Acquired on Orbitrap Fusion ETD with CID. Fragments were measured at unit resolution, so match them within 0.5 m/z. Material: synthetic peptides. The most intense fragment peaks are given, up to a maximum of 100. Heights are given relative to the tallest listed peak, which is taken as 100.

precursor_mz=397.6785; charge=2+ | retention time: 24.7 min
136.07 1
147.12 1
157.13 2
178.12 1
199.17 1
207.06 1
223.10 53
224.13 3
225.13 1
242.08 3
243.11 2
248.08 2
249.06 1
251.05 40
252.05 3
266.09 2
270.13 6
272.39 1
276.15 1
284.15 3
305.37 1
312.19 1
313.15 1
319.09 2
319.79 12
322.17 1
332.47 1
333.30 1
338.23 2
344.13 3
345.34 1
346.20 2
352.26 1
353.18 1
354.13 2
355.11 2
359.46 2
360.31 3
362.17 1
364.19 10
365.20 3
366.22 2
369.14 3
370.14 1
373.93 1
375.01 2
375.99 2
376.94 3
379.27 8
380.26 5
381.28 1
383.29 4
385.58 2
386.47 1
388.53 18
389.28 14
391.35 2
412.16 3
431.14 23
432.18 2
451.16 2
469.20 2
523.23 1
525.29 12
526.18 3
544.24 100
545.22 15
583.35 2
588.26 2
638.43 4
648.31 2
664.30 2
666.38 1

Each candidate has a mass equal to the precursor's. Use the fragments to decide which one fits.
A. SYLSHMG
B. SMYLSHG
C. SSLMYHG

A

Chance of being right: 0.99
Marked peaks:
y3 344.13
y4 431.14
y5 544.24
y6^2 354.13
b2 251.05
b3 364.19
b3-H2O 346.20
a2 223.10
precursor-H2O^2 388.53
b3+i 365.20
y4+i 432.18
y5+i 545.22